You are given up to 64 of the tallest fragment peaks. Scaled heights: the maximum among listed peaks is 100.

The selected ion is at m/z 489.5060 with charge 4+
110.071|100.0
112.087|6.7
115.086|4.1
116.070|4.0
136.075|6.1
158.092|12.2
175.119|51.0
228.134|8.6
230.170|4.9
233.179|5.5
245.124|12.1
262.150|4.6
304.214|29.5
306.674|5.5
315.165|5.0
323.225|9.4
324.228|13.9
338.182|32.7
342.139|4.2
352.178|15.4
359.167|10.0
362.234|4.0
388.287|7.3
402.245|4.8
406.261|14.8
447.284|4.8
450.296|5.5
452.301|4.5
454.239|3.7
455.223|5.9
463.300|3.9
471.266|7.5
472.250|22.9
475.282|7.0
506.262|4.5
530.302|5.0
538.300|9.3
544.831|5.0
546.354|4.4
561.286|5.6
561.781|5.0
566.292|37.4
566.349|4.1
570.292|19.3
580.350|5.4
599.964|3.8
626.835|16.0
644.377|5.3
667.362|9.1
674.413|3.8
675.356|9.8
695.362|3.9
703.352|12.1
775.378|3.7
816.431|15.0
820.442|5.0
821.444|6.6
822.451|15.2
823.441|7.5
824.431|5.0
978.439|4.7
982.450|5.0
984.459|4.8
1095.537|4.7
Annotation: y1 at 175.119; y2²⁺ at 304.214; y5²⁺ at 506.262; y6²⁺ at 570.292; y7²⁺ at 626.835; y8²⁺ at 695.362; y9²⁺ at 775.378; b1 at 406.261; b2 at 566.292; b3 at 703.352; b3²⁺ at 352.178; b4 at 816.431; y1-NH3 at 158.092; y6-H2O²⁺ at 561.286; y6-NH3²⁺ at 561.781; a2 at 538.300; a3 at 675.356; immonium H at 110.071; immonium R-NH3 at 112.087
ID: [TMTpro]-TC[Carbamidomethyl]HIQEC[Carbamidomethyl]DK[TMTpro]R, 99%
Mods: a TMTpro tag on the N-terminus, carbamidomethylation on C2, carbamidomethylation on C7 and a TMTpro tag on K9
Elemental formula: C68[13C]14H137N21[15N]4O25S2
Calculated monoisotopic mass: 1954.0010 Da
Intensity explained: 54%
Bond coverage: 7 of 9
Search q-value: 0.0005
Measured neutral mass: 1953.995 Da
Order not shown by the fragments: E6-D8

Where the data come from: In terms of species, the sample is from Homo sapiens. The proteins had been digested by trypsin. Fragment spectra were generated by HCD and measured on Orbitrap Exploris 480.